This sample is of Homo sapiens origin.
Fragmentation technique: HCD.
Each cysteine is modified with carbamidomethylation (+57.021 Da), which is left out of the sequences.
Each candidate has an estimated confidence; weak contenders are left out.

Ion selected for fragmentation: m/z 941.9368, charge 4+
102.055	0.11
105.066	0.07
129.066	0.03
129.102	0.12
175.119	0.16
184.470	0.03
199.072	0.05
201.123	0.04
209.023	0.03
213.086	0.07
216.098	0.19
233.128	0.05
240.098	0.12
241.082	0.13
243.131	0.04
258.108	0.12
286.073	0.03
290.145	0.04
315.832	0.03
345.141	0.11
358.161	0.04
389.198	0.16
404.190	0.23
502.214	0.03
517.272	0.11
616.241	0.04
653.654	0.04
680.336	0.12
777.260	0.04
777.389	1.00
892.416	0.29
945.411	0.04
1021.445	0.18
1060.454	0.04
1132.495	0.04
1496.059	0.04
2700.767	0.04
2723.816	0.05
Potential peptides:
- SQETGDLDVGGLQETDKIIEVEEEQEDPYLNDR isolated at M+1 | more likely than not, 75%
- SQETGDLDVGGLQETDKIIEVEEEQ(+0.98)EDPYLNDR | less likely, 5%
- SQETGDLDVGGLQ(+0.98)ETDKIIEVEEEQEDPYLNDR | less likely, 5%
Protein match: Fibulin-1 (FBLN1, P23142); Position in protein: 147-179; Species: Homo sapiens
Labelled peaks (top candidate): y1+ (175.119), y2+ (290.145), y3+ (404.190), y4+ (517.272), y5+ (680.336), y6+ (777.389), y6++ (389.198), y7+ (892.416), b2+ (216.098), b3+ (345.141), b9+ (945.411), y9-NH3+ (1132.495), b2-NH3+ (199.072), internal-DP (213.086), internal-QE-H2O (240.098), internal-QE (258.108), internal-EVE (358.161), E immonium (102.055)